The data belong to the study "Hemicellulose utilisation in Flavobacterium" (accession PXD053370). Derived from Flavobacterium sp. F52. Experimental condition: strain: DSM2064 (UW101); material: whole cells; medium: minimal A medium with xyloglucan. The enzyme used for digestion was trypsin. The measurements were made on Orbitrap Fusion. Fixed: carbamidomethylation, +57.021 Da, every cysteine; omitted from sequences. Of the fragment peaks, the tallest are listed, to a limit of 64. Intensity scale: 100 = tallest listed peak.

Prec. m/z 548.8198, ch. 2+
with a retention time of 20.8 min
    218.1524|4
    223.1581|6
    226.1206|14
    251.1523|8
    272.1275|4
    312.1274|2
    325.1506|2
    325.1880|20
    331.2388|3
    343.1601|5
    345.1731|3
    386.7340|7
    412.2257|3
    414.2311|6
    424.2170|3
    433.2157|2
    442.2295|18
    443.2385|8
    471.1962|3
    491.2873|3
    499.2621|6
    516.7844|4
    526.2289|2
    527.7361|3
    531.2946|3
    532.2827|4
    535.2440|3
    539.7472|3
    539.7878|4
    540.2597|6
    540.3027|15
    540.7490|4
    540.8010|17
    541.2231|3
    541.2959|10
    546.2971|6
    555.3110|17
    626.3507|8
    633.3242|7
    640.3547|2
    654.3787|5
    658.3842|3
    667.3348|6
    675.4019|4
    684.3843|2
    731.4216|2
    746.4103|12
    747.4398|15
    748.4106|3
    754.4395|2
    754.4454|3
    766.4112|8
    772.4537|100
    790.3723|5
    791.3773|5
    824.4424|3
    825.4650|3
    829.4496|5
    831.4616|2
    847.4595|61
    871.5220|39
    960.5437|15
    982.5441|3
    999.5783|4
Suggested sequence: PQVPSSAVIAK
Chance of being right: 99%
Modifications: none; Calculated monoisotopic mass: 1095.6288 Da; Mass error: -3.4 ppm; Share of listed intensity explained: 53%; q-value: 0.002; Measured neutral mass: 1095.625 Da; Order not fixed by the main ion series: S5-A7, A10-K11
Assigned peaks:
mz,ion
218.1524,y2
226.1206,b2
325.1880,b3
331.2388,y3
343.1601,internal PSSA
386.7340,y8^2
442.2295,internal PSSAV
491.2873,y10-18^2
540.3027,prec-17^2
540.8010,prec-17^2 M+1
555.3110,internal PSSAVI
658.3842,y7-17
667.3348,b7
675.4019,y7
748.4106,b8-18
754.4454,y8-18
766.4112,b8
772.4537,y8
871.5220,y9
982.5441,y10-17
999.5783,y10